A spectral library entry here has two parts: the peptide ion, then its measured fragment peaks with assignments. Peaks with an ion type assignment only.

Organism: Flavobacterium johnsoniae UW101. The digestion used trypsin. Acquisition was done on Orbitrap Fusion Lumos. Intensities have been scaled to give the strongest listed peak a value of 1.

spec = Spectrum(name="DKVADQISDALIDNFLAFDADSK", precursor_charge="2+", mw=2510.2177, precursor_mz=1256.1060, ions=[
    (226.118, 0.37, "b2-H2O"),
    (234.144, 0.73, "y2"),
    (244.092, 0.14, "int(DQ)"),
    (244.128, 0.39, "b2"),
    (315.129, 0.22, "int(ADQ)"),
    (325.186, 0.36, "b3-H2O"),
    (334.138, 0.14, "int(AFD)"),
    (343.196, 0.52, "b3"),
    (349.170, 0.30, "y3"),
    (377.144, 0.15, "int(DNF)"),
    (387.186, 0.18, "int(ISDA)"),
    (414.197, 0.17, "int(VADQ)"),
    (414.233, 0.34, "b4"),
    (420.207, 0.53, "y4"),
    (490.228, 0.20, "int(IDNF)"),
    (529.260, 0.37, "b5"),
    (535.234, 0.58, "y5"),
    (640.295, 0.13, "b6-NH3"),
    (657.318, 0.28, "b6"),
    (682.301, 0.80, "y6"),
    (742.406, 0.22, "a7"),
    (753.338, 1.00, "y7"),
    (770.401, 0.33, "b7"),
    (866.421, 0.48, "y8"),
    (972.460, 0.19, "b9"),
    (1013.489, 0.23, "y9"),
    (1043.498, 0.21, "b10"),
    (1127.531, 0.45, "y10"),
    (1156.579, 0.28, "b11"),
    (1242.556, 0.44, "y11"),
    (1355.640, 0.33, "y12"),
    (1468.722, 0.21, "y13"),
    (1539.760, 0.17, "y14"),
    (1741.822, 0.29, "y16")
])
Reliability: firm, 99%

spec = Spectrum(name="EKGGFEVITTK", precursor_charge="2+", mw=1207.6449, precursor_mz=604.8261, ions=[
    (120.080, 0.06, "imm. F"),
    (129.101, 1.00, "y1-H2O"),
    (130.085, 0.10, "y1-NH3"),
    (147.112, 0.20, "y1"),
    (230.149, 0.05, "a2"),
    (240.133, 0.48, "b2-H2O"),
    (248.159, 0.21, "y2"),
    (258.143, 0.06, "b2"),
    (277.116, 0.04, "int(FE)"),
    (297.155, 0.04, "b3-H2O"),
    (349.206, 0.35, "y3"),
    (354.176, 0.05, "b4-H2O"),
    (391.159, 0.09, "int(GGFE)"),
    (462.290, 0.15, "y4"),
    (540.305, 0.08, "y10(2+)"),
    (540.807, 0.10, "y10(2+)+i"),
    (561.357, 0.11, "y5"),
    (595.821, 0.15, "precursor-H2O(2+)"),
    (596.322, 0.19, "precursor-H2O(2+)+i"),
    (630.284, 0.07, "b6-H2O"),
    (690.399, 0.11, "y6"),
    (729.353, 0.07, "b7-H2O"),
    (837.465, 0.05, "y7"),
    (894.487, 0.08, "y8"),
    (933.497, 0.04, "y9-H2O"),
    (951.508, 0.60, "y9")
])
Reliability: firm, 99%

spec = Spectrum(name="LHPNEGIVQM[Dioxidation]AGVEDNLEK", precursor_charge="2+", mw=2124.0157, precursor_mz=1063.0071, ions=[
    (212.102, 0.29, "int(PN)"),
    (223.154, 0.33, "a2"),
    (228.133, 0.06, "int(VQ)"),
    (244.092, 0.07, "int(NE)"),
    (251.149, 1.00, "b2"),
    (258.143, 0.15, "y2-H2O"),
    (276.154, 0.13, "y2"),
    (292.095, 0.07, "int(QM[Dioxidation])"),
    (301.113, 0.09, "int(NEG)"),
    (341.144, 0.30, "int(PNE)"),
    (359.117, 0.06, "int(EDN)"),
    (389.237, 0.06, "y3"),
    (391.163, 0.08, "int(VQM[Dioxidation])"),
    (398.165, 0.36, "int(PNEG)"),
    (503.280, 0.23, "y4"),
    (511.249, 0.21, "int(PNEGI)"),
    (610.318, 0.12, "int(PNEGIV)"),
    (618.305, 0.14, "y5"),
    (747.348, 0.19, "y6"),
    (761.391, 0.10, "b7"),
    (860.458, 0.07, "b8"),
    (903.438, 0.19, "y8"),
    (974.476, 0.16, "y9"),
    (1137.504, 0.21, "y10"),
    (1247.555, 0.08, "y11-H2O"),
    (1248.539, 0.26, "y11-NH3"),
    (1265.566, 0.16, "y11"),
    (1364.631, 0.27, "y12"),
    (1534.735, 0.12, "y14"),
    (1874.870, 0.13, "y17")
])
Reliability: good, 90%

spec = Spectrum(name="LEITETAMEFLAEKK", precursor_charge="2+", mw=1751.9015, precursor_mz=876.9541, ions=[
    (147.112, 0.10, "y1"),
    (185.127, 0.05, "int(LA)"),
    (203.102, 0.05, "int(TE-CO)"),
    (213.086, 0.08, "int(TE-H2O)"),
    (215.138, 0.78, "a2"),
    (231.096, 0.12, "int(TE)"),
    (243.133, 1.00, "b2"),
    (261.089, 0.08, "int(ME)"),
    (261.158, 0.06, "int(FL)"),
    (275.206, 0.19, "y2"),
    (314.134, 0.07, "int(TET-H2O)"),
    (326.170, 0.16, "int(EIT-H2O)"),
    (332.145, 0.05, "int(TET)"),
    (344.180, 0.08, "int(EIT)"),
    (356.216, 0.12, "b3"),
    (386.238, 0.10, "y3-H2O"),
    (404.249, 0.11, "y3"),
    (408.157, 0.13, "int(MEF)"),
    (439.254, 0.08, "b4-H2O"),
    (461.236, 0.06, "int(EFLA)"),
    (475.285, 0.23, "y4"),
    (588.369, 0.12, "y5"),
    (735.434, 0.20, "y6"),
    (864.477, 0.17, "y7"),
    (995.516, 0.23, "y8"),
    (1066.553, 0.24, "y9"),
    (1167.601, 0.29, "y10"),
    (1278.621, 0.07, "b11"),
    (1296.642, 0.19, "y11"),
    (1397.692, 0.28, "y12"),
    (1510.770, 0.05, "y13")
])
Reliability: firm, 99%